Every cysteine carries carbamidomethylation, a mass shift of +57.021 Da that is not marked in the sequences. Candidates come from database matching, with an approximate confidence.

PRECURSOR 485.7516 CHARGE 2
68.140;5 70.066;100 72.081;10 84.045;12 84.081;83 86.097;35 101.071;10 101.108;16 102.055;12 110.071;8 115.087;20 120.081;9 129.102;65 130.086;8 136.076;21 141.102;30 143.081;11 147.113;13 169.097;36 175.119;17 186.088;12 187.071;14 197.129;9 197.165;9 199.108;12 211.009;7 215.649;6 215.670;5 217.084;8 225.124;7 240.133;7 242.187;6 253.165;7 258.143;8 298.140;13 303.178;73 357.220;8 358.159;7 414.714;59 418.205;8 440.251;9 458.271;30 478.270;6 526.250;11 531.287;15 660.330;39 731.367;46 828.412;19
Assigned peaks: y1 at 175.119, y2 at 303.178, y3 at 418.205, y4 at 531.287, y5 at 660.330, y6 at 731.367, y7 at 828.412, y7²⁺ at 414.714, b2 at 143.081, b3 at 240.133, a2 at 115.087, internal-AP-CO at 141.102, internal-AP at 169.097, internal-PAE at 298.140, internal-EID at 358.159, internal-PAEID at 526.250, imm. P at 70.066, imm. E-H2O at 84.045, imm. L/I at 86.097, imm. Q at 101.071, imm. E at 102.055
Assignment: AAPAEIDQR
Match confidence: 99%
Molecular formula: C40H67N13O15
Theoretical neutral mass: 969.4880 Da
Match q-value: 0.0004
Observed mass: 969.489 Da
Residues the ladder does not order: none

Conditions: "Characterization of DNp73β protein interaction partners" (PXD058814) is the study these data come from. The sample was sourced from Homo sapiens. The sample: strain: Saos-2; material: cells; genotype: adenoviral overexpression of DNp73beta; extract: co-immunoprecipitate. The proteins underwent trypsin digestion. MS2 spectra: HCD, acquired on Q Exactive HF.